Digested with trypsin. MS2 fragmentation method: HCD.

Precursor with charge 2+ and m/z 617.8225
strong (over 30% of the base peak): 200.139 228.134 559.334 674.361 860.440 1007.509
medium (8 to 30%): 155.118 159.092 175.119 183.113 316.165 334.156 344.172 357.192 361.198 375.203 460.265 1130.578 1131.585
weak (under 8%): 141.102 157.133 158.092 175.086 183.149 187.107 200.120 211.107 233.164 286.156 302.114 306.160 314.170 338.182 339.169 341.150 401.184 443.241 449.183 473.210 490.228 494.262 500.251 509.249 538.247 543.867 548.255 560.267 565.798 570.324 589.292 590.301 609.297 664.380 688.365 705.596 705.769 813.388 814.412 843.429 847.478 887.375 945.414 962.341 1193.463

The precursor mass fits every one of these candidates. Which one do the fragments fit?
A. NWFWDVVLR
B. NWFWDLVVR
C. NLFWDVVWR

Answer: C
Matched ions (b and y): 1 for A, 1 for B and 9 for C.

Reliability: 99%
Peak assignments: y1 = 175.119, y2 = 361.198, y3 = 460.265, y4 = 559.334, y5 = 674.361, y6 = 860.440, y7 = 1007.509, b2 = 228.134, b3 = 375.203, y1-NH3 = 158.092, y2-NH3 = 344.172, y3-NH3 = 443.241, b2-NH3 = 211.107, b3-H2O = 357.192, a2 = 200.139, int VW = 286.156, int WD = 302.114, int FW-CO = 306.160, int DVV = 314.170, int FW = 334.156, int WDV = 401.184, int FWD = 449.183, int WDVV = 500.251, imm W = 159.092